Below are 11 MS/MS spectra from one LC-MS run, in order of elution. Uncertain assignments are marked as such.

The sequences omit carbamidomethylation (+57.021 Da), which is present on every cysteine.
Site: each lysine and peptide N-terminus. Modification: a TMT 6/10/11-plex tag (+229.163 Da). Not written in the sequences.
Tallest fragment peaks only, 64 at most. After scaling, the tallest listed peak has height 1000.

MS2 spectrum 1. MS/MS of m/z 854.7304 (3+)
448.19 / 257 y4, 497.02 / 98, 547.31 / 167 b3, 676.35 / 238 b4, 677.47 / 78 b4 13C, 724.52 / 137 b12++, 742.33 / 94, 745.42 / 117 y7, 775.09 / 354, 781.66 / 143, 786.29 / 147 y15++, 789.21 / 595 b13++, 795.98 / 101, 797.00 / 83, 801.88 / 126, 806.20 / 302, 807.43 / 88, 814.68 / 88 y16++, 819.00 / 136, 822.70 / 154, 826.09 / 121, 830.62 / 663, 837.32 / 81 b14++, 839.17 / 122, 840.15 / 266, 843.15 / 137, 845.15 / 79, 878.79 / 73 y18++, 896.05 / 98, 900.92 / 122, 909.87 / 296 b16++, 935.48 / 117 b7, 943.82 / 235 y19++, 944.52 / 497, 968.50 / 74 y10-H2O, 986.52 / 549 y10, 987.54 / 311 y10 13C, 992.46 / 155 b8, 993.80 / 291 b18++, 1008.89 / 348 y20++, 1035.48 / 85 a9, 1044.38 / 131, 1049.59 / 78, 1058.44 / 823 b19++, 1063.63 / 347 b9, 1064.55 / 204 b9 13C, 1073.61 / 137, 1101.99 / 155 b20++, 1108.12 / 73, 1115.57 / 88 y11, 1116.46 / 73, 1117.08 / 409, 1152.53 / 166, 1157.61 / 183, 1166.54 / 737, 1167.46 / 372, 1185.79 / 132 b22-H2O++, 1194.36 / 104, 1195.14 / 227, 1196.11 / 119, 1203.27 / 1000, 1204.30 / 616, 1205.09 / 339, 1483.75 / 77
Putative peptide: TSEEMGAGAPMREPGSPAESEGR
Posterior probability: 99%
Next best: none in contention
Modified residues: only the fixed ones
Elemental formula: C100[13C]4H169N30[15N]O40S2
Matched intensity: 42%
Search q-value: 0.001
From protein: Signal peptide peptidase-like 2B (SPPL2B, Q8TCT7)
Position in protein: 555-577

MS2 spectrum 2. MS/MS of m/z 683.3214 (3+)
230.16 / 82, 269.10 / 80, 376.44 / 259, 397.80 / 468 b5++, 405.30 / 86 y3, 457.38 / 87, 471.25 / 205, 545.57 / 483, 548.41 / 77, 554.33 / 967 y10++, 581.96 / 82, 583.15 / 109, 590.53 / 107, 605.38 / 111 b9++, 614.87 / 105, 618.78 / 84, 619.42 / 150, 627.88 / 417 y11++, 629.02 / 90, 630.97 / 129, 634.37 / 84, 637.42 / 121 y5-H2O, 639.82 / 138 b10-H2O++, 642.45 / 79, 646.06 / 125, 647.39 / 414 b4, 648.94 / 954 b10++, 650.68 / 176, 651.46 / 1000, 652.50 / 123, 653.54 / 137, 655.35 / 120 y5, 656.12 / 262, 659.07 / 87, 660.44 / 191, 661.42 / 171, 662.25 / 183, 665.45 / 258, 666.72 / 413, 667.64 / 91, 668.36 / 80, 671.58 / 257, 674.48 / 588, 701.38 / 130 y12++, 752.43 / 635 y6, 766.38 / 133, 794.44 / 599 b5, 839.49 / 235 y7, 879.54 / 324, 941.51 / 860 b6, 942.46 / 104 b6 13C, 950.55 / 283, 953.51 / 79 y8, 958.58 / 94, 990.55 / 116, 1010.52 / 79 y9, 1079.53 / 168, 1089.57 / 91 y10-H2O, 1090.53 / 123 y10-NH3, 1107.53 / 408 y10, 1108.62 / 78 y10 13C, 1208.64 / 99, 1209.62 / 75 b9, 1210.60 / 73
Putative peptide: M[+15.9949]NGVM[+15.9949]FPGNSPSYTER
Posterior probability: 99%
Next best: none in contention
Modified residues: oxidation on M1 and oxidation on M5
Elemental formula: C84[13C]4H135N22[15N]O29S2
Matched intensity: 49%
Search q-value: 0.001
From protein: Serine/threonine-protein phosphatase 4 regulatory subunit 2 (PPP4R2, Q9NY27)
Position in protein: 150-165

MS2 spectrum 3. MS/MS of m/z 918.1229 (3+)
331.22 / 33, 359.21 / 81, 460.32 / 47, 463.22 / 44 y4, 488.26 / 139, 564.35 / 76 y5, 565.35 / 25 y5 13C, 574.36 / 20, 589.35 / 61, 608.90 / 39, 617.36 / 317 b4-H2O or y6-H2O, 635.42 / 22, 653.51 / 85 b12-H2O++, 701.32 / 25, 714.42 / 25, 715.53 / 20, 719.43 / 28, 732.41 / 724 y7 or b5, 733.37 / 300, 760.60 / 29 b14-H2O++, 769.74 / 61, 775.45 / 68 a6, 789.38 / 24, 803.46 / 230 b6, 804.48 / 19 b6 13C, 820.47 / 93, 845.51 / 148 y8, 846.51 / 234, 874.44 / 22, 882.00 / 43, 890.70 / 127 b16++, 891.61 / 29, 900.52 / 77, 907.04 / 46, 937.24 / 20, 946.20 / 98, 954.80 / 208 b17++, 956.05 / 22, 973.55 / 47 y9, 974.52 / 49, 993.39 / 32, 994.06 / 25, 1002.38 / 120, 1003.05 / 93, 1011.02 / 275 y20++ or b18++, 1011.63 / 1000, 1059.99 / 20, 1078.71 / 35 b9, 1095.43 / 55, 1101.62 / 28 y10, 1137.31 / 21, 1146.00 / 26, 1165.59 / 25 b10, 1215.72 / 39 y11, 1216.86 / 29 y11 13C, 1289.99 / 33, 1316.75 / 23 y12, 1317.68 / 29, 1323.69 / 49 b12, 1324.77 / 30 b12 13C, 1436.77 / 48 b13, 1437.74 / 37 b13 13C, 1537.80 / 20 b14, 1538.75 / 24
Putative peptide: FSNGPASSTSSALTNQQLPATCGAR
Posterior probability: 99%
Next best: none in contention
Modified residues: only the fixed ones
Elemental formula: C111[13C]4H187N34[15N]O41S
Matched intensity: 47%
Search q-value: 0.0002
From protein: Protein CBFA2T2 (CBFA2T2, O43439)
Position in protein: 90-114

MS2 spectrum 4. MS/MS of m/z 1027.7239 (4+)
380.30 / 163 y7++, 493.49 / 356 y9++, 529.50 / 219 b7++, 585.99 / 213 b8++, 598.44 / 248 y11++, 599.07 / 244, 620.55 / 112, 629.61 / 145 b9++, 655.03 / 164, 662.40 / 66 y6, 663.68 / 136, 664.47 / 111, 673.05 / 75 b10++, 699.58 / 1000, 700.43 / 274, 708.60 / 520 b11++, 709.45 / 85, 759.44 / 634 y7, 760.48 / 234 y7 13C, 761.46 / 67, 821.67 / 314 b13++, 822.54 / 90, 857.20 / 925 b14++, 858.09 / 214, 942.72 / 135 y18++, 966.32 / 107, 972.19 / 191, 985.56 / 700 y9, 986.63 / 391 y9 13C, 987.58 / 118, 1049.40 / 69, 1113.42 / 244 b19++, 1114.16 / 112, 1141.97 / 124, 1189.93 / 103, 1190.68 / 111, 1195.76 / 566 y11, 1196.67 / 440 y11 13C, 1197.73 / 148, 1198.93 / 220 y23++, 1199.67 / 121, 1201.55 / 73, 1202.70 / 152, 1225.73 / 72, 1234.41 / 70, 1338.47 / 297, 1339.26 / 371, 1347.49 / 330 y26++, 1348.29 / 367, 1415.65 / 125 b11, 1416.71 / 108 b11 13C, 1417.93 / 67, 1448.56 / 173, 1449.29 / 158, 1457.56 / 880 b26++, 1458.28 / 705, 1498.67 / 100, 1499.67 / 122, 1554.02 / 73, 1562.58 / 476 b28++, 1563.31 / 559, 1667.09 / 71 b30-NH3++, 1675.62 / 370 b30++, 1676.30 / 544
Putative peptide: CHESQGELSSAPEAPGTQEGPTCDGTPLPEPGTSELR
Posterior probability: 90%
Next best: none in contention
Modified residues: only the fixed ones
Elemental formula: C166[13C]4H268N47[15N]O66S2
Matched intensity: 55%
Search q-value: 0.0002
From protein: E3 ubiquitin-protein ligase BRE1B (RNF40, O75150)
Position in protein: 111-147

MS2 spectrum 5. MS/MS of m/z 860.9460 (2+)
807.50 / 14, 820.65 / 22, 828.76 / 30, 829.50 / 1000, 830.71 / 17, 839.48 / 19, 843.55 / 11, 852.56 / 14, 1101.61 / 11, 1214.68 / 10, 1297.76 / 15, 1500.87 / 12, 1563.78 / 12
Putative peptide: M[+15.9949]MLCTTSQFK
Posterior probability: 40%
Next best: MM[+15.9949]LCTTSQFK 20%

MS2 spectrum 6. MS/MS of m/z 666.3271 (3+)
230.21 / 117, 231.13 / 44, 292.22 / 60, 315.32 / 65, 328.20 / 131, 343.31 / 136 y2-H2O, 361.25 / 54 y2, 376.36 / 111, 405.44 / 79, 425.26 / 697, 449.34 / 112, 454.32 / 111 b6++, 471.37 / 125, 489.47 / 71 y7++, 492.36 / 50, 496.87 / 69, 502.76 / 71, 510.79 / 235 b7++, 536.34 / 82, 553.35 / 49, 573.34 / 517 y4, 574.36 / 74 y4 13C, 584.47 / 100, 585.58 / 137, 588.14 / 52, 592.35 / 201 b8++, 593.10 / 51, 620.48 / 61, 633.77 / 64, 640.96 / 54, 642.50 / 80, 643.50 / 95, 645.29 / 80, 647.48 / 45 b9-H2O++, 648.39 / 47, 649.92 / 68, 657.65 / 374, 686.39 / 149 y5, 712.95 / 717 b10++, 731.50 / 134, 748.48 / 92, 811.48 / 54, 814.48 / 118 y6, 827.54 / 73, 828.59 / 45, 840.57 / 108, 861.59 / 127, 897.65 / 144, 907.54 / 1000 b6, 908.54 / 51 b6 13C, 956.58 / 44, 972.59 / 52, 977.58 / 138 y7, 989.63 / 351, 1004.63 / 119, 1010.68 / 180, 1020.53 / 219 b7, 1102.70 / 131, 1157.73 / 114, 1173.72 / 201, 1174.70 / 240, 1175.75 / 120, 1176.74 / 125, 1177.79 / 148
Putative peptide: ENGTM[+15.9949]EIYQLPDWR
Posterior probability: 90%
Next best: none in contention
Modified residues: oxidation on M5
Elemental formula: C85[13C]4H134N21[15N]O28S
Matched intensity: 40%
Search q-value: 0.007
From protein: Cleavage and polyadenylation specificity factor subunit 1 (CPSF1, Q10570)
Position in protein: 790-803

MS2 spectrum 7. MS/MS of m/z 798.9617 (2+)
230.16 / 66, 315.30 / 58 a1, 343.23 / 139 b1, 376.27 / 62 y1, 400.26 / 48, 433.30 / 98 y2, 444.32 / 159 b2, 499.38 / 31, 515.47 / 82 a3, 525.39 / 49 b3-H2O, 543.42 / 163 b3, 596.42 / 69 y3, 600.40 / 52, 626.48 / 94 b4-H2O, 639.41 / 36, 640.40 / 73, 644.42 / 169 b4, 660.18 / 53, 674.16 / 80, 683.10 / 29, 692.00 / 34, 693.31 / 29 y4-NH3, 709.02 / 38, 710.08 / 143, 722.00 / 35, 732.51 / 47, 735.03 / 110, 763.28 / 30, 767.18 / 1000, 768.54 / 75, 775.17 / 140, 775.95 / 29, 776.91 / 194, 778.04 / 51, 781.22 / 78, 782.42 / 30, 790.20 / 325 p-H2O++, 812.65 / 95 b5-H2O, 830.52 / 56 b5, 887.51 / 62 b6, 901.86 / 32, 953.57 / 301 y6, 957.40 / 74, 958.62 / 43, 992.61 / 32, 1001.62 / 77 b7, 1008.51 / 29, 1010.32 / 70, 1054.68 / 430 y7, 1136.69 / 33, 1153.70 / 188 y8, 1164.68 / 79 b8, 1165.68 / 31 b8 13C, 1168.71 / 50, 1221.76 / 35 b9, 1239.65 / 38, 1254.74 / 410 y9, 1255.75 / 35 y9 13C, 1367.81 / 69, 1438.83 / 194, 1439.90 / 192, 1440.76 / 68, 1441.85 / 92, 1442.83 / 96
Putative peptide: ITVTWGNYGK
Posterior probability: 99%
Next best: none in contention
Modified residues: only the fixed ones
Elemental formula: C69[13C]8H119N15[15N]2O19
Matched intensity: 48%
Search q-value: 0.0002
From protein: E3 SUMO-protein ligase PIAS4 (PIAS4, Q8N2W9)
Position in protein: 258-267

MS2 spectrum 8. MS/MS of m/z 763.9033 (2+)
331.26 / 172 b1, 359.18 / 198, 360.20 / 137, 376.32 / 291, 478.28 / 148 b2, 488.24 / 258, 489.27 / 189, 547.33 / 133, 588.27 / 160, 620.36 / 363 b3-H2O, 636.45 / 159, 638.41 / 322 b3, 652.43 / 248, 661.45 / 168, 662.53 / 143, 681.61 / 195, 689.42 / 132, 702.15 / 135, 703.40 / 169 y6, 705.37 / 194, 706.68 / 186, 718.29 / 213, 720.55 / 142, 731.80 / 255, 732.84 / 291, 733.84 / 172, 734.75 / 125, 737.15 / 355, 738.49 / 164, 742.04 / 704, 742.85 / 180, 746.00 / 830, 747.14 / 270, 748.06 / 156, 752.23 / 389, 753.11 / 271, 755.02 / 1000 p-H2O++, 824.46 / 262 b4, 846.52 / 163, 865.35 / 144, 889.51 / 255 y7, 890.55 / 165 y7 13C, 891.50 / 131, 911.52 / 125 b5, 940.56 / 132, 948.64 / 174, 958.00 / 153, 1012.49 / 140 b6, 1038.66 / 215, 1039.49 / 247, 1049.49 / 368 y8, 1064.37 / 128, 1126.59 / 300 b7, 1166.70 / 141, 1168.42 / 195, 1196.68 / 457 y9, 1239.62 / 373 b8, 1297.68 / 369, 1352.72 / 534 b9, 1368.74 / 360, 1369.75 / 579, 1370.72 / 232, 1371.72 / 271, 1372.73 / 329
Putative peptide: TFCWSTNLIR
Posterior probability: 99%
Next best: none in contention
Modified residues: only the fixed ones
Elemental formula: C66[13C]4H108N17[15N]O18S
Matched intensity: 31%
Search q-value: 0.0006
From protein: Zinc finger protein 805 (ZNF805, Q5CZA5)
Position in protein: 519-528

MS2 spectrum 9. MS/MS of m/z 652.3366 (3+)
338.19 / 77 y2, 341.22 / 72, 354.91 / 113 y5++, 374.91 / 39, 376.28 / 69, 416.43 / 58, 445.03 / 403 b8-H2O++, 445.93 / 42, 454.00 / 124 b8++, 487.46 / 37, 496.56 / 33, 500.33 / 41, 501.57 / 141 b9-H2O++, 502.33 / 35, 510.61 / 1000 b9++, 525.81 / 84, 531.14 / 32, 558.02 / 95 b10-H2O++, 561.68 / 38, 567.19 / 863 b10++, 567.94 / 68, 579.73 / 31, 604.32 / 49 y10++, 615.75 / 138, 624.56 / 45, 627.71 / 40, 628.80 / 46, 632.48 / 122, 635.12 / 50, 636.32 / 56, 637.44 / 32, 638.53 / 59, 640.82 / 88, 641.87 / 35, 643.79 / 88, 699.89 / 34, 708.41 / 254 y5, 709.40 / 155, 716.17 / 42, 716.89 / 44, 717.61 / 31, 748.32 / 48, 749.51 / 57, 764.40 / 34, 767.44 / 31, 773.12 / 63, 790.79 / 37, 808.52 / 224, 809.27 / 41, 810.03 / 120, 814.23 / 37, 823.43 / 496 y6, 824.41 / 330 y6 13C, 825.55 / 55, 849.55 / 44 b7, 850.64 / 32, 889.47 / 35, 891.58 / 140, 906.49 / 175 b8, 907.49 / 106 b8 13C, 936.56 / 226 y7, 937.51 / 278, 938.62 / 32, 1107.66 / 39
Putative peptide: MSASAATGILDPCIYR
Posterior probability: 90%
Next best: none in contention
Modified residues: only the fixed ones
Elemental formula: C81[13C]4H140N21[15N]O26S2
Matched intensity: 59%
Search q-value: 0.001
From protein: EEIG family member 2 (EEIG2, Q5T8I3)
Position in protein: 66-81

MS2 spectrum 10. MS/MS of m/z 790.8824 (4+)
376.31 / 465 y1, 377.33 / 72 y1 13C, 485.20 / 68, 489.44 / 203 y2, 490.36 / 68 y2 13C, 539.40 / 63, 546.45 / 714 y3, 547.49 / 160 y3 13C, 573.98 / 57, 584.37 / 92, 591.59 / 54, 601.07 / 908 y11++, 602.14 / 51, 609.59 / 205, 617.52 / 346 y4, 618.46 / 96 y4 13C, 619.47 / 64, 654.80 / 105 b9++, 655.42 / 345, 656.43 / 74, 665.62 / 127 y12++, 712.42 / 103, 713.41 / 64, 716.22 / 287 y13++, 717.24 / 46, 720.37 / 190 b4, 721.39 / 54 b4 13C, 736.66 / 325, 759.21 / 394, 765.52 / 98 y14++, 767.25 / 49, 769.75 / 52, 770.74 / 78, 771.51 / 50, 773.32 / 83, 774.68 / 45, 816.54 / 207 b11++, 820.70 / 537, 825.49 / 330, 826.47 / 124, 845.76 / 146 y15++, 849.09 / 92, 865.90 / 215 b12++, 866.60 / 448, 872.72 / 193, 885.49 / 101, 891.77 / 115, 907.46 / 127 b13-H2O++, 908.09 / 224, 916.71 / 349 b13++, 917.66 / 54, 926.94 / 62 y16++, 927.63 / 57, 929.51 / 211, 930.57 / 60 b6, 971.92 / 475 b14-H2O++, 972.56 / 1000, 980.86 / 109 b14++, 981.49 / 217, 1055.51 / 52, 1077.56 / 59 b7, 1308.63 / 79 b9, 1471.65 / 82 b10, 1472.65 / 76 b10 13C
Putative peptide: MTEEPLM[+15.9949]CAYCVTEPGAGSDVAGIK
Posterior probability: 95%
Next best: none in contention
Modified residues: oxidation on M7
Elemental formula: C128[13C]8H220N30[15N]2O45S4
Matched intensity: 49%
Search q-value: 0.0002
From protein: Medium-chain specific acyl-CoA dehydrogenase, mitochondrial (ACADM, P11310)
Position in protein: 149-173

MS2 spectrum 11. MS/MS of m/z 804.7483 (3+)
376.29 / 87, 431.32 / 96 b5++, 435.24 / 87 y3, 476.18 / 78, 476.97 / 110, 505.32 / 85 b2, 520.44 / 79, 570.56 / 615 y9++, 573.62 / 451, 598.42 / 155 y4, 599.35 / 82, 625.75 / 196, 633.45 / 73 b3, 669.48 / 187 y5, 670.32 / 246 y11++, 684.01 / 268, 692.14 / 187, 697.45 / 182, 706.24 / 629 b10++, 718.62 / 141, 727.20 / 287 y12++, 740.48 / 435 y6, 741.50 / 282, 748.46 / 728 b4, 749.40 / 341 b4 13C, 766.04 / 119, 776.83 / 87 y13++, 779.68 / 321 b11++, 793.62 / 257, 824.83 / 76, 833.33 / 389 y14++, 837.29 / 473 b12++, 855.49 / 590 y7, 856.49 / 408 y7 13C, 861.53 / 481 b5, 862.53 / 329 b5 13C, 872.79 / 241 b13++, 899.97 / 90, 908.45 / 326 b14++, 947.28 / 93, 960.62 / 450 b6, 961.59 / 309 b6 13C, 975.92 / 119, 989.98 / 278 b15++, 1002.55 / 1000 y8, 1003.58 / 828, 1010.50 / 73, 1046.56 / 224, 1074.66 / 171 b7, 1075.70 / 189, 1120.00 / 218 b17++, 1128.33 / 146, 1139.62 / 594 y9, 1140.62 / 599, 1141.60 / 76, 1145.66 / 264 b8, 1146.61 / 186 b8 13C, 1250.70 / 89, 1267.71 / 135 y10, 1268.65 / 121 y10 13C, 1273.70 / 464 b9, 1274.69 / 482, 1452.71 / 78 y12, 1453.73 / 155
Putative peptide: FQQDLVNAQHFDAAYIFR
Posterior probability: 99%
Next best: none in contention
Modified residues: only the fixed ones
Elemental formula: C109[13C]4H163N28[15N]O30
Matched intensity: 67%
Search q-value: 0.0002
From protein: snRNA-activating protein complex subunit 1 (SNAPC1, Q16533)
Position in protein: 110-127

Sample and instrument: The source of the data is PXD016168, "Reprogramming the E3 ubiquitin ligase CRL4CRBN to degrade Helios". Species of origin: Homo sapiens. Urea lysis, reduction/alkylation, methanol/chloroform precipitation, LysC/trypsin digestion, TMT 11-plex labelling, high-pH reversed-phase fractionation into 24 pooled fractions; nanoLC 190 min gradient on Orbitrap Fusion Lumos. Recorded for this sample: run type: fraction series; strain: Jurkat; material: cells; health: T-cell acute lymphoblastic leukemia cell line; time: 4 hours; tmt channels: vehicle (DMSO) x3, ALV1 1 µM, ALV2 1 µM; fraction: 23. Proteolysis was carried out with trypsin. Note that the data were acquired on Orbitrap Fusion Lumos with CID fragmentation. MS2 resolution: low (0.5 m/z tolerance).